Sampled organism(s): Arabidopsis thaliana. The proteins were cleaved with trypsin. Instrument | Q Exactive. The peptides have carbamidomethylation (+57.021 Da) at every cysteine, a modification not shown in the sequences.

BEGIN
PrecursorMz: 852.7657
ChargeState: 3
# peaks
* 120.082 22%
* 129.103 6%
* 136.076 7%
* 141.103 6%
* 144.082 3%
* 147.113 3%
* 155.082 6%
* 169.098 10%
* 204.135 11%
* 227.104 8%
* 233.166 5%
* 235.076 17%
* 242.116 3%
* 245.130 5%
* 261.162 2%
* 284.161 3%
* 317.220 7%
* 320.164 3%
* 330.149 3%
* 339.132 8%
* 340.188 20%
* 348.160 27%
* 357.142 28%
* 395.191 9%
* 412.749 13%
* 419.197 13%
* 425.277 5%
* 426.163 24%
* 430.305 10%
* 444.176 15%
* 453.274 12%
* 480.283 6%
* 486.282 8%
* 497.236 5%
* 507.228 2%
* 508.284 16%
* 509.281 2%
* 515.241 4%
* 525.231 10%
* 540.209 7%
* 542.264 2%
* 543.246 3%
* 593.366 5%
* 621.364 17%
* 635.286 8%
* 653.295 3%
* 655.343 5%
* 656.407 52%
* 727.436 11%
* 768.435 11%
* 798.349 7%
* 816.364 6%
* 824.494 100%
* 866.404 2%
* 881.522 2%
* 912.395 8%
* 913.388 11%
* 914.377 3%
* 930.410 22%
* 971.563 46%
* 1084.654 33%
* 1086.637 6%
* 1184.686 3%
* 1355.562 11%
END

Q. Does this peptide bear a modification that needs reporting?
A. Yes. Modification entry: oxidation on M1.

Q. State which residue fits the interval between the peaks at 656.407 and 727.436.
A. Observed 71.029, residue mass 71.037, matched to alanine (A).

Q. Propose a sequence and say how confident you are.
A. {"M(+15.99)SIASFYNPGSDSVIFPAPELIGK": "99%"}

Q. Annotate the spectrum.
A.
mz,ion
120.082,immonium F
129.103,y1-H2O+
136.076,immonium Y
141.103,int PA-CO
147.113,y1+
155.082,int PG
169.098,int PA
204.135,y2+
227.104,int PE
233.166,int IF-CO
235.076,b2+
242.116,int PGS
245.130,int FP
261.162,int IF
284.161,b3-CH4SO+
317.220,y3+
320.164,a3+
330.149,b3-H2O+
340.188,int PEL
348.160,b3+
357.142,int PGSD
412.749,y8++
419.197,b4+
430.305,y4+
444.176,int PGSDS
453.274,int PELI
486.282,y9++
543.246,int PGSDSV
621.364,int PAPELI
635.286,b6-H2O+
653.295,b6+
656.407,y6+
727.436,y7+
798.349,b7-H2O+
816.364,b7+
824.494,y8+
866.404,b8-CH4SO+
912.395,b8-H2O+
913.388,b8-NH3+
930.410,b8+
971.563,y9+
1084.654,y10+
1355.562,b13-H2O+